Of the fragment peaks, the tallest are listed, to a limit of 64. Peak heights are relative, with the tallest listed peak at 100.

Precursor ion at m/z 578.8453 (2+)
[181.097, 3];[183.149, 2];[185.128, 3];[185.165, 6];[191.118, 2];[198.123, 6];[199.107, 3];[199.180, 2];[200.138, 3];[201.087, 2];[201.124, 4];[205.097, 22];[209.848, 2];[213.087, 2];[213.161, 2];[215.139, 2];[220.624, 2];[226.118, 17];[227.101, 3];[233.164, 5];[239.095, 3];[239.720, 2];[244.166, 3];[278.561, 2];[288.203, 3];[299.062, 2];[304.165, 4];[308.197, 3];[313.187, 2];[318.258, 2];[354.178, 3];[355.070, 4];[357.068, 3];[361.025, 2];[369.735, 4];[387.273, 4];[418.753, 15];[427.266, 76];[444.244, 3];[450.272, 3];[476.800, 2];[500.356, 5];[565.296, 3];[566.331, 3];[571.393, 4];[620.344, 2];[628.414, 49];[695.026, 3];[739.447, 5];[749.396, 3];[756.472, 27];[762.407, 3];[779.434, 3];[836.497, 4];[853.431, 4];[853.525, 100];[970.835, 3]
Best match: FGVPQGALVIR
Chance of being right: 99%
Competing matches: none
Chemical formula: C54H89N15O13; Explained intensity: 79%; Bond coverage: 8 of 10; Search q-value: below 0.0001; Neutral mass: 1155.676 Da; Order taken from the database: F1-G2, I10-R11
Ions assigned:
y2: 288.203
y3: 387.273
y4: 500.356
y5: 571.393
y6: 628.414
y7: 756.472
y8: 853.525
y8++: 427.266
y9++: 476.800
b2: 205.097
b3: 304.165
y7-NH3: 739.447
y8-NH3: 836.497
y8-NH3++: 418.753
int AL: 185.128
int LV-CO: 185.165
int PQ-CO: 198.123
int LV: 213.161
int PQ: 226.118
int PQGA: 354.178
int PQGALV: 566.331

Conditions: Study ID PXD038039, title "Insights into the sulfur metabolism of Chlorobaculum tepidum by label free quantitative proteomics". Taxon: Chlorobaculum tepidum TLS. Experimental condition: material: whole cell lysate; time: 40 hours post incubation. The protein sample was treated with trypsin for digestion. For these spectra the fragmentation method was HCD.